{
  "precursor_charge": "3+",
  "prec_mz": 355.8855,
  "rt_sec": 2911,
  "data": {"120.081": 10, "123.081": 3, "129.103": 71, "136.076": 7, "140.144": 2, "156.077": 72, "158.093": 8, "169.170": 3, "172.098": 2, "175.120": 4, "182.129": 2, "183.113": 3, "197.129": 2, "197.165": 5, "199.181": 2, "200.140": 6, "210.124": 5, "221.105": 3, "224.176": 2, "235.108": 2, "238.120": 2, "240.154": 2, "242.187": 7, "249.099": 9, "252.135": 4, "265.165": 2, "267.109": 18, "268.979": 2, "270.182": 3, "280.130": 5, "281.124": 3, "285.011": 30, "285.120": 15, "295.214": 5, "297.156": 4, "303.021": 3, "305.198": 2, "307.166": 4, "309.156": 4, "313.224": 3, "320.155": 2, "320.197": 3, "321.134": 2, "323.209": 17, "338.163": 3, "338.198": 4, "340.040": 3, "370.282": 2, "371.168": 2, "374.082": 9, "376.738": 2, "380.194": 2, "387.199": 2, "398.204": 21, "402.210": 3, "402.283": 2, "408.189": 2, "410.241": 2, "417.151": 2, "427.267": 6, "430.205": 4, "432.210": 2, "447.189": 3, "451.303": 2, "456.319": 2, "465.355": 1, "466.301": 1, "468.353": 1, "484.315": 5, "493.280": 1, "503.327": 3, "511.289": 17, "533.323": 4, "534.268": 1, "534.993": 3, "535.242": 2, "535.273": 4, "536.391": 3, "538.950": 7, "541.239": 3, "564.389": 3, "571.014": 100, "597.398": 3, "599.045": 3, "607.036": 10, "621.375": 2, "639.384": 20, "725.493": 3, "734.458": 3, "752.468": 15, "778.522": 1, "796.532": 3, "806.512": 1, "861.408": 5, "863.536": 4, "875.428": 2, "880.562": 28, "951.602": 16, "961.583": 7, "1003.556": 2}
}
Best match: NAKLKILEH
Chance of being right: 0.99
Could also be: none
Formula: C48H84N14O13 | Calculated monoisotopic mass: 1064.6342 Da | Matched intensity: 38% | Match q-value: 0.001 | Species: Homo sapiens
Ions assigned: 156.077 [y1] | 880.562 [y7] | 398.204 [y3] | 639.384 [y5] | 267.109 [y2-H2O] | 511.289 [y4] | 951.602 [y8] | 285.120 [y2] | 752.468 [y6] | 158.093 [a2] | 427.267 [b4] | 484.315 [int. KILE] | 297.156 [b3-NH3] | 863.536 [y7-NH3] | 533.323 [precursor^2] | 313.224 [int. AKL] | 320.197 [y5^2] | 734.458 [y6-H2O] | 370.282 [int. KLK] | 376.738 [y6^2] | 621.375 [y5-H2O] | 380.194 [y3-H2O] | 410.241 [b4-NH3] | 493.280 [y4-H2O] | 468.353 [int. LKIL]

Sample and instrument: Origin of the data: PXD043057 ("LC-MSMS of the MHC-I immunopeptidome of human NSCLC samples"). Species sampled: Homo sapiens. Which protease was used? None; the peptides were measured undigested. For these measurements the instrument was orbitrap.